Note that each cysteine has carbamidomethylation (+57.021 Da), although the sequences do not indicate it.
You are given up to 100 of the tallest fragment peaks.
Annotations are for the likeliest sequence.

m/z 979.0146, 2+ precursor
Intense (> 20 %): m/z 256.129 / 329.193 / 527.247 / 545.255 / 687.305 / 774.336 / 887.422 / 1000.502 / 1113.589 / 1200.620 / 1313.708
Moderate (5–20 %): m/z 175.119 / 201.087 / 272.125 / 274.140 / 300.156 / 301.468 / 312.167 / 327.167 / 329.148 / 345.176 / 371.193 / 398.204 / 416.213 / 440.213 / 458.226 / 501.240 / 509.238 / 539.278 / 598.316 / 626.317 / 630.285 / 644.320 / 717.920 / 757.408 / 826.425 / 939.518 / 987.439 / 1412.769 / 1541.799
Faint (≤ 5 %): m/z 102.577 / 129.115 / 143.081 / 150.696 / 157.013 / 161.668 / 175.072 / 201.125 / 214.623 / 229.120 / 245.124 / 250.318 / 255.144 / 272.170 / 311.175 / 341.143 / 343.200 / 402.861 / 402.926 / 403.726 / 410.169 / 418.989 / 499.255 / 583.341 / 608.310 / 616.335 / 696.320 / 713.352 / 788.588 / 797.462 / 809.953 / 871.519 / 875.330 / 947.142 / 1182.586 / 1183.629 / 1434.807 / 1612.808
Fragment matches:
175.119,y1 +R
272.170,y2 +P
329.193,y3 +G
501.240,y5 +GD
630.285,y6 +E
687.305,y7 +G
774.336,y8 +S
887.422,y9 +L
1000.502,y10 +L
1113.589,y11 +L
1200.620,y12 +S
1313.708,y13 +I
1412.769,y14 +V
1541.799,y15 +E
175.072,b2 +SS
274.140,b3 +V
345.176,b4 +A
416.213,b5 +A
545.255,b6 +E
644.320,b7 +V
757.408,b8 +I
255.144,y2-17
312.167,y3-17
256.129,b3-18
327.167,b4-18
398.204,b5-18
527.247,b6-18
626.317,b7-18
826.425,b9-18
939.518,b10-18
143.081,internal AA
201.087,internal AE
201.125,internal IS
229.120,internal EV
272.125,internal AAE
300.156,internal AEV
371.193,internal VAAE
Proposed peptide: SSVAAEVISLLLSGEGDGPR (0.99)
Elemental formula: C83H141N23O31
Explained intensity: 80%
Measured neutral mass: 1956.015 Da
Order not fixed by the main ion series: G16-D17

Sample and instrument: The sample was obtained from Sus scrofa domesticus. Digest: trypsin. MS2 spectra: HCD, acquired on Q Exactive HF.